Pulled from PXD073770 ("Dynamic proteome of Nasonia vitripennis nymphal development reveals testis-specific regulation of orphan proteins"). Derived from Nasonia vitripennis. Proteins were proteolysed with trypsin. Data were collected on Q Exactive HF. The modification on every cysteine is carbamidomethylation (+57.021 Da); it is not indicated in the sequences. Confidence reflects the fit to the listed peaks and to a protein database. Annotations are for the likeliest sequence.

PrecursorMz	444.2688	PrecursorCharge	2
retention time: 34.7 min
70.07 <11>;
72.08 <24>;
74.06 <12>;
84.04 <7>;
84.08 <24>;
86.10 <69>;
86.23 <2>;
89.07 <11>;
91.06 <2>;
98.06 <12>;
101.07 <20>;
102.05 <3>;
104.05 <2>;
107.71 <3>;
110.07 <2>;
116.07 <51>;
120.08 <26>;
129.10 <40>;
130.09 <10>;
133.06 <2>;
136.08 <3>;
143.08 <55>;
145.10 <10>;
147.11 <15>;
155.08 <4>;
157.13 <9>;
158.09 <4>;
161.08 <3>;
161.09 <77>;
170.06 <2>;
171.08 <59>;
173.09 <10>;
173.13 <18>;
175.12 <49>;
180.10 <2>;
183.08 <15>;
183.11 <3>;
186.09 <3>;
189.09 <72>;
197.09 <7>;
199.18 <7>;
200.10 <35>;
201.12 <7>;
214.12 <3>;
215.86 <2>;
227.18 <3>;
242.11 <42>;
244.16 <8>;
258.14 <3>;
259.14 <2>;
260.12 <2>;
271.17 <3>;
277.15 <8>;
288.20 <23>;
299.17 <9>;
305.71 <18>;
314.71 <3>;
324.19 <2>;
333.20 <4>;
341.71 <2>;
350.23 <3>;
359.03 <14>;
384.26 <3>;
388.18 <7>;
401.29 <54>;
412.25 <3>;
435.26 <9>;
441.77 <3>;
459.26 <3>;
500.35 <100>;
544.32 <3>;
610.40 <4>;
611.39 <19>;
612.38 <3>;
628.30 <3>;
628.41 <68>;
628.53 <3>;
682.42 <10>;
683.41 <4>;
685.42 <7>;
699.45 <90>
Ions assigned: 175.12: y1, 288.20: y2, 401.29: y3, 500.35: y4, 628.41: y5, 314.71: y5++, 699.45: y6, 350.23: y6++, 189.09: b2, 260.12: b3, 388.18: b4, 158.09: y1-NH3, 271.17: y2-NH3, 384.26: y3-NH3, 611.39: y5-NH3, 682.42: y6-NH3, 341.71: y6-NH3++, 171.08: b2-H2O, 242.11: b3-H2O, 161.09: a2, 435.26: precursor-H2O++, 145.10: TA-CO internal, 155.08: TA-H2O internal, 173.09: TA internal, 199.18: LL-CO internal, 200.10: AQ internal, 227.18: LL internal, 299.17: AQV internal, 72.08: imm V, 74.06: imm T, 84.04: imm Q-NH3, 86.10: imm L/I, 101.07: imm Q
Candidate sequences: {"STAQVLLR": 0.70, "TSAQVLLR": 0.20}
Different peptides fit this precursor.
Observed mass: 886.523 Da